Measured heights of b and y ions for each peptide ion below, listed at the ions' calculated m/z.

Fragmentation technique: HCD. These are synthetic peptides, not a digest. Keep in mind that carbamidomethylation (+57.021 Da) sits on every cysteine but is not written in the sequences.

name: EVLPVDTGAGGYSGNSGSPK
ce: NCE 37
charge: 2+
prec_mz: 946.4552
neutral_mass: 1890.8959
mz: [229.118, 244.166, 1010.454, 1138.512, 1239.560, 733.348, 1354.587, 646.315, 475.251, 1550.708, 1081.491, 953.432, 147.113, 331.198, 541.249, 589.294, 896.411, 1453.655, 388.219]
intensity: [100, 74, 56, 35, 33, 32, 30, 26, 26, 24, 18, 18, 18, 16, 14, 12, 11, 11, 8]
ion: ["b2+", "y2+", "y11+", "y13+", "y14+", "y8+", "y15+", "y7+", "y5+", "y17+", "y12+", "y10+", "y1+", "y3+", "y12++", "y6+", "y9+", "y16+", "y4+"]

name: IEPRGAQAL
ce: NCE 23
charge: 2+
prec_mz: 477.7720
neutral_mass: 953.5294
mz: [712.410, 243.134, 356.709, 752.405, 412.225, 203.139, 132.102, 823.442, 841.453, 376.706]
intensity: [100, 54, 34, 22, 17, 15, 14, 12, 8, 5]
ion: ["y7+", "b2+", "y7++", "b7+", "b8++", "y2+", "y1+", "b8+", "y8+", "b7++"]

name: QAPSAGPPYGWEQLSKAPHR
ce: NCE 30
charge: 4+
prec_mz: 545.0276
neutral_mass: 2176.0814
mz: [654.844, 523.604, 736.376, 609.299, 784.902, 626.333, 409.231, 533.294, 175.119, 297.156, 695.395, 480.268, 808.479, 512.246, 468.772, 491.253, 1065.580, 200.103]
intensity: [100, 67, 60, 57, 35, 20, 20, 19, 18, 17, 15, 15, 11, 5, 5, 4, 4, 3]
ion: ["y11++", "y13+++", "y12++", "b7+", "y13++", "y10++", "y3+", "y9++", "y1+", "b3+", "y6+", "y4+", "y7+", "b6+", "y8++", "y12+++", "y9+", "b2+"]

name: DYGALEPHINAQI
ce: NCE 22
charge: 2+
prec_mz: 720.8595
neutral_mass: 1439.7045
mz: [792.436, 407.156, 336.119, 1034.563, 921.479, 655.312, 520.240, 1162.621, 649.283, 279.098, 1181.559, 260.160, 581.814, 1110.521, 1309.617, 1105.600, 695.383, 132.102, 591.283, 331.198, 996.479, 663.346, 445.241, 517.785, 553.304]
intensity: [100, 98, 81, 81, 74, 54, 53, 46, 46, 42, 25, 20, 16, 12, 11, 11, 10, 9, 9, 6, 5, 4, 3, 2, 2]
ion: ["y7+", "b4+", "b3+", "y9+", "y8+", "b12++", "b5+", "y11+", "b6+", "b2+", "b11+", "y2+", "y11++", "b10+", "b12+", "y10+", "y6+", "y1+", "b11++", "y3+", "b9+", "y12++", "y4+", "y9++", "y10++"]

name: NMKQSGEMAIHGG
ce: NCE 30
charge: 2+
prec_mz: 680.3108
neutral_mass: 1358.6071
mz: [270.120, 557.769, 858.377, 986.436, 1114.531, 1090.502, 502.244, 771.345, 246.091, 977.418, 383.204, 589.276, 585.281, 614.284, 454.241, 623.289, 374.186, 775.340, 714.324, 906.381]
intensity: [100, 42, 41, 27, 24, 17, 17, 15, 15, 13, 12, 11, 11, 10, 9, 9, 7, 4, 4, 3]
ion: ["y3+", "y11++", "y9+", "y10+", "y11+", "b10+", "b4+", "y8+", "b2+", "b9+", "y4+", "b5+", "y6+", "b11++", "y5+", "y12++", "b3+", "b7+", "y7+", "b8+"]

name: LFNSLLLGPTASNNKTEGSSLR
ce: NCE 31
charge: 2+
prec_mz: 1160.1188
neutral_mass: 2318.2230
mz: [1518.751, 1461.729, 575.319, 519.289, 1631.835, 462.235, 688.403, 759.879, 1192.592, 261.160, 749.379, 175.119, 375.203, 816.421, 648.331, 1744.919, 731.368, 1263.629, 872.963, 1105.560, 991.517, 877.474, 801.487, 1364.676, 858.508, 973.021, 288.203]
intensity: [100, 54, 39, 35, 34, 32, 25, 23, 21, 20, 18, 15, 15, 13, 12, 12, 11, 10, 10, 8, 7, 7, 6, 5, 4, 2, 2]
ion: ["y15+", "y14+", "b5+", "y5+", "y16+", "b4+", "b6+", "y15++", "y11+", "b2+", "y7+", "y1+", "b3+", "y16++", "y6+", "y17+", "y14++", "y12+", "y17++", "y10+", "y9+", "y8+", "b7+", "y13+", "b8+", "y19++", "y2+"]

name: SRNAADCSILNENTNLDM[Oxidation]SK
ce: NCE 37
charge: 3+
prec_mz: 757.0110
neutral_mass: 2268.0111
mz: [615.284, 862.347, 975.431, 496.207, 381.180, 500.258, 609.291, 775.315, 234.145, 1088.515, 938.425, 723.326, 723.334, 147.113, 824.382, 1181.510, 429.220, 308.146, 1202.558, 1067.467, 1294.594, 431.677, 244.140, 250.632]
intensity: [100, 92, 61, 34, 30, 23, 21, 21, 19, 18, 17, 16, 16, 15, 12, 12, 10, 10, 8, 5, 3, 3, 3, 2]
ion: ["b6+", "b8+", "b9+", "y4+", "y3+", "b5+", "y5+", "b7+", "y2+", "b10+", "y8+", "b13++", "y6+", "y1+", "y7+", "y10+", "b4+", "b6++", "b11+", "y9+", "y11+", "b8++", "b2+", "b5++"]

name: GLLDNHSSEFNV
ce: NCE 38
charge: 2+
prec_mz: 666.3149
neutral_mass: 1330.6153
mz: [953.432, 650.326, 232.129, 171.113, 737.358, 118.086, 824.390, 1100.501, 379.198, 399.224, 284.197]
intensity: [100, 78, 71, 60, 57, 39, 26, 22, 9, 8, 7]
ion: ["b9+", "b6+", "y2+", "b2+", "b7+", "y1+", "b8+", "b10+", "y3+", "b4+", "b3+"]

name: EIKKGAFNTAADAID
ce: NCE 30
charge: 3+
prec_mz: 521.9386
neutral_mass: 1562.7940
mz: [623.825, 134.045, 659.344, 247.129, 566.311, 243.134, 530.793, 627.382, 1317.680, 715.886, 1060.579, 774.451, 495.274, 888.494, 989.541, 1246.643]
intensity: [100, 59, 42, 9, 9, 7, 7, 3, 3, 3, 2, 2, 2, 1, 1, 1]
ion: ["b12++", "y1+", "b13++", "y2+", "b11++", "b2+", "b10++", "b6+", "b13+", "b14++", "b10+", "b7+", "b9++", "b8+", "b9+", "b12+"]

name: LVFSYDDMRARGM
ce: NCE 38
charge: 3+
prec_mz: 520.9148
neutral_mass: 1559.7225
mz: [674.792, 361.183, 601.258, 418.697, 213.160, 724.326, 295.663, 557.742, 434.218, 476.210, 150.058, 363.181, 721.360, 207.080, 590.319, 836.387, 951.414, 1201.509, 706.343, 360.228, 1114.477]
intensity: [100, 58, 33, 24, 16, 14, 12, 10, 6, 4, 2, 2, 2, 2, 1, 1, 1, 1, 1, 1, 1]
ion: ["y11++", "y6++", "y10++", "y7++", "b2+", "y12++", "y5++", "y9++", "y4+", "y8++", "y1+", "y3+", "y6+", "y2+", "y5+", "y7+", "y8+", "y10+", "b12++", "b3+", "y9+"]